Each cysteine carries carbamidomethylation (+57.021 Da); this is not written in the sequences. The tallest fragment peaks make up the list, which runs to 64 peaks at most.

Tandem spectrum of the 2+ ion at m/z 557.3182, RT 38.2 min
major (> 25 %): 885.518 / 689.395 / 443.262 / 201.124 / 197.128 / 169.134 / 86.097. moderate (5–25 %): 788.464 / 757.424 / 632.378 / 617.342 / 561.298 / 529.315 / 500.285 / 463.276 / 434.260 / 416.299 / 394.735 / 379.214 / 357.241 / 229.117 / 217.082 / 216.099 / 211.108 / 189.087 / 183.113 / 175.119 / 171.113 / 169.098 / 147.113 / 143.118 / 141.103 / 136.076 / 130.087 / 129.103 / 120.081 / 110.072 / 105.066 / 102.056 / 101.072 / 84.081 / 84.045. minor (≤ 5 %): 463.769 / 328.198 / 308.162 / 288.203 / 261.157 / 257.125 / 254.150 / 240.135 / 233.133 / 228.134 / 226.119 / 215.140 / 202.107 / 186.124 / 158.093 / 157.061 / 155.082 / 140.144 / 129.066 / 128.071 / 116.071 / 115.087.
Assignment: EVPVGSEIRK
Confidence in the match: 99%
PTMs: none; Molecular formula: C48H84N14O16; Mass error: +2.6 ppm; Bonds covered: 6 of 9; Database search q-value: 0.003; Source protein: Fumarylacetoacetase (fah-1, Q94272); Residues whose order the peaks leave open: E1-V2, S6-E7, I8-R9
Explained peaks: 84.045 -> Imm-E-H2O, 84.081 -> Imm-K-NH3, 86.097 -> Imm-L/I, 102.056 -> a1, 129.103 -> y1-H2O, 130.087 -> y1-NH3, 147.113 -> y1, 169.134 -> int(VP-CO), 189.087 -> int(SE-CO), 197.128 -> int(VP), 201.124 -> a2, 211.108 -> b2-H2O, 217.082 -> int(SE), 229.117 -> b2, 254.150 -> int(PVG), 308.162 -> b3-H2O, 394.735 -> y7^2+, 416.299 -> y3, 434.260 -> y8-H2O^2+, 443.262 -> y8^2+, 632.378 -> y5, 689.395 -> y6, 788.464 -> y7, 885.518 -> y8

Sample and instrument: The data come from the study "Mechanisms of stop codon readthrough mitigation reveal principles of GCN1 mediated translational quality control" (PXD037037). The study's record names Caenorhabditis elegans and Homo sapiens. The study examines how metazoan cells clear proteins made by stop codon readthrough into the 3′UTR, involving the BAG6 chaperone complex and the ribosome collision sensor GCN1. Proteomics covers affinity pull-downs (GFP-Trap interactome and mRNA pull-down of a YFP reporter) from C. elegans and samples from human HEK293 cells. The proteins had been digested by trypsin. The instrument was Q Exactive HF, and the fragmentation method was HCD.